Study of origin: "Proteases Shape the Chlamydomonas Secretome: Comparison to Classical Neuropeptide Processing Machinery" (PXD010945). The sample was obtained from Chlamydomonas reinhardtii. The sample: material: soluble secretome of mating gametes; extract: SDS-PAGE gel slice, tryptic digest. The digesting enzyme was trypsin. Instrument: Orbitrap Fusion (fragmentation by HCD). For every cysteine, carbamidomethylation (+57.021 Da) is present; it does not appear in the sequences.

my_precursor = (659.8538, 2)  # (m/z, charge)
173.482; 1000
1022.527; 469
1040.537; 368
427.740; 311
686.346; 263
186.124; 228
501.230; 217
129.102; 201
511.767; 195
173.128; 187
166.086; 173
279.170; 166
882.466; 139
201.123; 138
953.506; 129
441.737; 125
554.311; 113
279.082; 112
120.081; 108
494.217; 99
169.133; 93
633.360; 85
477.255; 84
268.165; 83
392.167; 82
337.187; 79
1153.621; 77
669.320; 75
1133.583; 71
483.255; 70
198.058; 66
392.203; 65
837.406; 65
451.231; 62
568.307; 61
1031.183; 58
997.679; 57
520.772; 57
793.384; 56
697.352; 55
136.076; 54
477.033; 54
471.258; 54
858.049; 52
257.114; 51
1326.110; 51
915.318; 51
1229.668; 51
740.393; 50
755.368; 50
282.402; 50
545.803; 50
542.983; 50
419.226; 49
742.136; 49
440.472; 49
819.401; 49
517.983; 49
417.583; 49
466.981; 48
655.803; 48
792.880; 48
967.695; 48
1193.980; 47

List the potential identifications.
GKPTSTNPVASIF (0.99)

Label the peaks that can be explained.
y1 (166.086) | y2 (279.170) | y6 (633.360) | y11 (1133.583) | b2 (186.124) | b5 (471.258) | b7 (686.346) | b8^2+ (392.203) | b9 (882.466) | b9^2+ (441.737) | b10 (953.506) | b10^2+ (477.255) | b11 (1040.537) | b11^2+ (520.772) | b12 (1153.621) | y4-H2O (419.226) | b7-NH3 (669.320) | b11-H2O (1022.527) | b11-H2O^2+ (511.767) | b12-H2O^2+ (568.307) | int SI-CO (173.128) | int SI (201.123) | int PVA (268.165) | int PTSTN (501.230) | immonium F (120.081)

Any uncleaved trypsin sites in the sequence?
No missed sites.

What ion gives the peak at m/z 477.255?
The peak at m/z 477.255 belongs to b10^2+, i.e. the first 10 residues (GKPTSTNPVA), charge 2+.